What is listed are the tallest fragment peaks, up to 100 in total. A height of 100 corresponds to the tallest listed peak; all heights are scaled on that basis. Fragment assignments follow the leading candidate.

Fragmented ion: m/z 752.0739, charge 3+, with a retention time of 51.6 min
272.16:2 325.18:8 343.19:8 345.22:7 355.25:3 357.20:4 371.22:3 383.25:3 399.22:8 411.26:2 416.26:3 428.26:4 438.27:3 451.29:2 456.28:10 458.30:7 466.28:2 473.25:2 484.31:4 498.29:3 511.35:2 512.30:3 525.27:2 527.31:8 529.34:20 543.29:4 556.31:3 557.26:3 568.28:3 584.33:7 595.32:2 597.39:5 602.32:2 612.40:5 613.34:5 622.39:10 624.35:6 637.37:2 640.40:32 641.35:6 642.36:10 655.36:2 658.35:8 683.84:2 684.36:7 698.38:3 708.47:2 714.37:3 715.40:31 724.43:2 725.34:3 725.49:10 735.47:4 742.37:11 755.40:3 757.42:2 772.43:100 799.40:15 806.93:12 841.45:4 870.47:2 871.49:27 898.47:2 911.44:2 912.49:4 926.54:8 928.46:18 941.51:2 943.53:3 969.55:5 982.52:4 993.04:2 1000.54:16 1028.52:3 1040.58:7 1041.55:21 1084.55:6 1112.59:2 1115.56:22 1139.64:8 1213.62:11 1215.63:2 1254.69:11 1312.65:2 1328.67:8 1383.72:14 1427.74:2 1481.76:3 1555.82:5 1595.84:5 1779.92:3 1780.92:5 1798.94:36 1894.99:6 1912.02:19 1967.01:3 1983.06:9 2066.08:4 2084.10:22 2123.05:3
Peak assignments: y3 +GRL at 345.22; y4 +L at 458.30; y5 +A at 529.34; y7 +GE at 715.40; y8 +G at 772.43; y9 +V at 871.49; y10 +E at 1000.54; y11 +D at 1115.56; y13 +NV at 1328.67; y14 +V at 1427.74; y14++ at 714.37; y15 +K at 1555.82; y16++ +G at 806.93; y17 +W at 1798.94; y18 +L at 1912.02; y19 +A at 1983.06; y20 +T at 2084.10; b3 +AVT at 272.16; b4 +A at 343.19; b5 +L at 456.28; b6 +W at 642.36; b9 +GKV at 926.54; b10 +N at 1040.58; b11 +V at 1139.64; b12 +D at 1254.69; b13 +E at 1383.72; b20 at 1967.01; y6-NH3 at 641.35; y7-NH3 at 698.38; y8-NH3 at 755.40; y10-H2O at 982.52; y16-NH3 at 1595.84; y17-H2O at 1780.92; y18-NH3 at 1894.99; y20-H2O at 2066.08; b4-H2O at 325.18; b5-H2O at 438.27; b6-H2O at 624.35; b13-NH3++ at 683.84
Call: AVTALWGKVNVDEVGGEALGRL
Certainty: 99%
Also possible: none
Mods: none
Elemental formula: C100H164N28O31
Calculated monoisotopic mass: 2253.2117 Da
Cleavages seen: 18 of 21
Protein's organism: Homo sapiens
Neutral mass: 2253.200 Da

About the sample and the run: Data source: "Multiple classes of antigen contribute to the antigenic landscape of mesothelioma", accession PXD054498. Origin (species): Homo sapiens. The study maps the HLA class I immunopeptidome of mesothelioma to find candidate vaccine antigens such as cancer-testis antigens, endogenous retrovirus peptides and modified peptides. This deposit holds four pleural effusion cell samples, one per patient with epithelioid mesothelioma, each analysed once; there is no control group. Experimental condition: material: pleural effusion cells; clinical group: epithelioid malignant pleural mesothelioma; extract: HLA class I peptides (W6/32 immunoprecipitation). No enzymatic digestion preceded the measurement of these peptides. Tandem mass spectra were obtained on Bruker Daltonics timsTOF series.